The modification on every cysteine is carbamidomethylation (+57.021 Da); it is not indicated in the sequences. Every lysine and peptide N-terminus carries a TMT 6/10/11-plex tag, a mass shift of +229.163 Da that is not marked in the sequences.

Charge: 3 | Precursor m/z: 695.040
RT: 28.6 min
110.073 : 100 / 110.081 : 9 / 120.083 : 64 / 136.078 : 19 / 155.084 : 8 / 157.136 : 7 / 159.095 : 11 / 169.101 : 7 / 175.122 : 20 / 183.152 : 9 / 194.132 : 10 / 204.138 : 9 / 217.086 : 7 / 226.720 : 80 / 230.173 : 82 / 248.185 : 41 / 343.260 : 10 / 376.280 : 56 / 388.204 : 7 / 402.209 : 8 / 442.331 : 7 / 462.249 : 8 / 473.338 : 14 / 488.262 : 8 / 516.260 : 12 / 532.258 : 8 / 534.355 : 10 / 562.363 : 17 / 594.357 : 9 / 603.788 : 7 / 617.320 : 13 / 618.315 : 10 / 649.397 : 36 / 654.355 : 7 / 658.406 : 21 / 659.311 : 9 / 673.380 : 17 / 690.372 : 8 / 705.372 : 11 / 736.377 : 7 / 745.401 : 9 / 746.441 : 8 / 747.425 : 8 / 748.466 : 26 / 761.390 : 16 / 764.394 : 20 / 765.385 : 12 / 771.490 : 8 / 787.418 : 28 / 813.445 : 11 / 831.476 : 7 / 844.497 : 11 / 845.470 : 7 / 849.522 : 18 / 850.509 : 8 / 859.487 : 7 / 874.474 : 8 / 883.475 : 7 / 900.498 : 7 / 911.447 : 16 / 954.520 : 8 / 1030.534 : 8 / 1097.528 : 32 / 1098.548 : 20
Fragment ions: 376.280 y1; 562.363 y2; 649.397 y3; 748.466 y4; 849.522 y5; 516.260 b3; 617.320 b4; 764.394 b5; 911.447 b6; 1097.528 b8; 761.390 b12(2+); 659.311 b10-H2O(2+); 883.475 a6; 217.086 internal-DT; 110.073 imm. H; 120.083 imm. F; 159.095 imm. W; 230.173 tag ion; 618.315 b4 13C; 765.385 b5 13C; 1098.548 b8 13C
Best hit: GNDTFFADHTVSWK (high)
PTMs: only the fixed ones
Calculated monoisotopic mass: 2082.0576 Da
Explained intensity: 52%
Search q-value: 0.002
Residues whose order the peaks leave open: G1-D3, A7-D8

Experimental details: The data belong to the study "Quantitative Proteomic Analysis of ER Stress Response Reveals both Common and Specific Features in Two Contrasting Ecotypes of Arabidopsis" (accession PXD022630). The sample was taken from Arabidopsis thaliana. Whole 9-day-old seedlings treated 12 h with 5 µg/mL tunicamycin or untreated; urea lysis, TCA precipitation, trypsin digestion, TMT labelling, high-pH reverse-phase fractionation, nanoLC-MS/MS on Q Exactive Plus. Experimental condition: material: whole seedlings. The digesting enzyme was trypsin. Ions fragmented via HCD.